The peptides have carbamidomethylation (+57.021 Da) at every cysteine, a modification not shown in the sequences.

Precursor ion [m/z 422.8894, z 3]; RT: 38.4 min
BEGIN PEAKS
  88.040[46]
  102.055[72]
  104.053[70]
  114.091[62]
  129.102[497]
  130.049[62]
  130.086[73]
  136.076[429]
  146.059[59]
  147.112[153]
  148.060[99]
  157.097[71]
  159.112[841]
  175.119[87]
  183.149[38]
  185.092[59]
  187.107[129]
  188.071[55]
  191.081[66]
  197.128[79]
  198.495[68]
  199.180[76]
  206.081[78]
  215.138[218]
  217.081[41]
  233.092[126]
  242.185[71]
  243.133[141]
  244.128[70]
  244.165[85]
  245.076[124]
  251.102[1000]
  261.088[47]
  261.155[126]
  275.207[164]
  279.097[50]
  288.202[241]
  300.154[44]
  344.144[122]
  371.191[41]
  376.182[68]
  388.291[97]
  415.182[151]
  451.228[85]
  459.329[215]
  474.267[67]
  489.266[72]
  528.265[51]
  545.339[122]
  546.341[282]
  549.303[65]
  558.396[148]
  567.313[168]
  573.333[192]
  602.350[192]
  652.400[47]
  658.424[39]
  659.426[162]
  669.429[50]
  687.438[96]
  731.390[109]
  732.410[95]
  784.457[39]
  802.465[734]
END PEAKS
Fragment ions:
88.040 → a1
102.055 → imm E
129.102 → y1-H2O
130.086 → y1-NH3
136.076 → imm Y
147.112 → y1
251.102 → a2
261.088 → b2-H2O
275.207 → y2
279.097 → b2
300.154 → internal EVA
344.144 → internal VDE
388.291 → y3
415.182 → internal DEVA
459.329 → y4
558.396 → y5
567.313 → y10-H2O++
669.429 → y6-H2O
687.438 → y6
784.457 → y7-H2O
802.465 → y7
First choice: DYSVDEVALKK, confident, 99%
Modified residues: none
Molecular formula: C56H91N13O20
Calculated monoisotopic mass: 1265.6503 Da
Mass error: -3.1 ppm
Bond coverage: 8 of 10
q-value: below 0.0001

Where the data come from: The biological material was derived from Schistosoma mansoni. Cleavage enzyme: trypsin. Spectra were acquired on Q Exactive HF.